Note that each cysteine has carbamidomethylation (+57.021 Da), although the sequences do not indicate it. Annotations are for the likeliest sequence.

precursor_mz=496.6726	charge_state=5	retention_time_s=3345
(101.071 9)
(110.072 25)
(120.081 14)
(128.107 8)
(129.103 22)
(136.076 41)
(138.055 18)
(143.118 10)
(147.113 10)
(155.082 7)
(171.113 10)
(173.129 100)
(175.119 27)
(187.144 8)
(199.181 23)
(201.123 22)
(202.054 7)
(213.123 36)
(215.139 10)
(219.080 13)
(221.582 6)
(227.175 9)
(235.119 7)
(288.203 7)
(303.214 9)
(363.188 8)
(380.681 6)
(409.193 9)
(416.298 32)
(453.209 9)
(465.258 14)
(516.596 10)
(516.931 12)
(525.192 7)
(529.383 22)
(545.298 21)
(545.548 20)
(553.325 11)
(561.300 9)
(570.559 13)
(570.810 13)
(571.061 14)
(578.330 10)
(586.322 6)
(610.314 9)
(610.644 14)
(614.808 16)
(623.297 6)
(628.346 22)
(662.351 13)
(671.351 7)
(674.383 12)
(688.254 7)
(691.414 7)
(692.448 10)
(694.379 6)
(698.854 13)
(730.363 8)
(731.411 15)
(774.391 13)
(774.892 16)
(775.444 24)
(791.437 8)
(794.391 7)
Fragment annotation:
* 101.071 = Imm-Q
* 110.072 = Imm-H
* 136.076 = Imm-Y
* 173.129 = a2
* 175.119 = y1
* 201.123 = b2
* 303.214 = y2
* 416.298 = y3
* 529.383 = y4
* 553.325 = y9²⁺
* 692.448 = y5
* 694.379 = y17³⁺
* 791.437 = y13²⁺
Match: SITPNEKQPEHLGLDQYIIKR
Probability correct: 90%
Also possible: none
Formula: C110H179N31O34
Cleavages seen: 9 of 20
Protein match: Calcium uptake protein 1, mitochondrial (MICU1, Q9BPX6)
Location: 155-175
Protein's organism: Homo sapiens
Residues whose order the peaks leave open: S1-I2, T3-P4, N5-Q8, P9-L12, G13-Q16

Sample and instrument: Organism of origin: Homo sapiens. Peptides were generated by digestion with trypsin. Fragmentation | HCD.